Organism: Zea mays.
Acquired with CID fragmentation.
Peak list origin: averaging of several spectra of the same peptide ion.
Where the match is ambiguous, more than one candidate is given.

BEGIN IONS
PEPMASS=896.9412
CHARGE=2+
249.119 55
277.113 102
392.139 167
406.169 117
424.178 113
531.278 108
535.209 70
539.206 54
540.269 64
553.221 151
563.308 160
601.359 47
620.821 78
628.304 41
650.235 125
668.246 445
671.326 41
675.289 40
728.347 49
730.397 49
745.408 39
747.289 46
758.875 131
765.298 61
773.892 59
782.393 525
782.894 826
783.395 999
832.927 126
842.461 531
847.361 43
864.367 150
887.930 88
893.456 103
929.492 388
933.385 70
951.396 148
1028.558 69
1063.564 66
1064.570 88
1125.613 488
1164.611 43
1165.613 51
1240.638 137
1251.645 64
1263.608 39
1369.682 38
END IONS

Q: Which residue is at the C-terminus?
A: Arginine, written R.

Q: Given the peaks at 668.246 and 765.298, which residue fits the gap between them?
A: For a gap of 97.052, the match is proline (P), with residue mass 97.053.

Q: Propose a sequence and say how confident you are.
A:
1. EFFEDPVSPTIDAAVR (prob. 99%)

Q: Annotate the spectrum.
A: 531.278 (y5+), 745.408 (y7+), 842.461 (y8+), 929.492 (y9+), 1028.558 (y10+), 1125.613 (y11+), 563.308 (y11++), 1240.638 (y12+), 620.821 (y12++), 1369.682 (y13+), 758.875 (y14++), 277.113 (b2+), 424.178 (b3+), 553.221 (b4+), 668.246 (b5+), 765.298 (b6+), 864.367 (b7+), 951.396 (b8+), 406.169 (b3-H2O+), 535.209 (b4-H2O+), 650.235 (b5-H2O+), 747.289 (b6-H2O+), 933.385 (b8-H2O+), 249.119 (a2+), 887.930 (precursor-H2O++), 392.139 (FED internal), 539.206 (FFED internal)

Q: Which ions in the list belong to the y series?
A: y5, y7, y8, y9, y10, y11, y12, y13 and y14.